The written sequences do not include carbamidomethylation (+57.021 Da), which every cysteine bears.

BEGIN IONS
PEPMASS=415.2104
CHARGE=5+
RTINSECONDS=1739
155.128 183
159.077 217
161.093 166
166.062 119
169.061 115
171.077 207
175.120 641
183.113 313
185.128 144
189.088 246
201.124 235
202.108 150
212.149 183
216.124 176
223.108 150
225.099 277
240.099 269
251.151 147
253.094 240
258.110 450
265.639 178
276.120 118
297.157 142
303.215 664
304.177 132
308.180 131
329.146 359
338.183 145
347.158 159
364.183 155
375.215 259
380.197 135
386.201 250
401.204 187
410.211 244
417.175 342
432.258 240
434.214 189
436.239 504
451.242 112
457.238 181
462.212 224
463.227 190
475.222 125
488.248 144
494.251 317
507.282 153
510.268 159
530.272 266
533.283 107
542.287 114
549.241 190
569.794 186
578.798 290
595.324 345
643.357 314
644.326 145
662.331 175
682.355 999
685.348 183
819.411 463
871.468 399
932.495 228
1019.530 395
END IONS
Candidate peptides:
  TSSAQVEGGVHSLHSYEKR (almost certain)
Molecular formula: C87H138N28O31 | Monoisotopic mass: 2071.0083 Da | Error: +3.5 ppm | Matched intensity: 56% | Cleavages seen: 13 of 18 | Protein: Inosine-5'-monophosphate dehydrogenase 2 (IMPDH2, P12268) | Protein's organism: Homo sapiens | Measured neutral mass: 2071.016 Da | Stretches of unproven order: T1-S2, Q5-E7, G8-V10
Ions assigned: 159.077 (SA internal); 161.093 (a2); 171.077 (b2-18); 175.120 (y1); 183.113 (SL-18 internal); 189.088 (b2); 201.124 (SL internal); 225.099 (HS internal); 251.151 (LH internal); 258.110 (b3-18); 276.120 (b3); 303.215 (y2); 329.146 (b4-18); 338.183 (HSL internal); 347.158 (b4); 386.201 (y9(3+)); 401.204 (y6-18(2+)); 410.211 (y6(2+)); 432.258 (y3); 457.238 (y12(3+)); 510.268 (y8(2+)); 569.794 (y9-18(2+)); 578.798 (y9(2+)); 595.324 (y4); 682.355 (y5); 685.348 (y12(2+)); 819.411 (y6); 932.495 (y7); 1019.530 (y8)

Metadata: Origin (species): Homo sapiens. Experimental condition: material: cultured colon cancer cells; method: Q Exactive LC-MS/MS. Proteins were proteolysed with trypsin. Frag. method: HCD.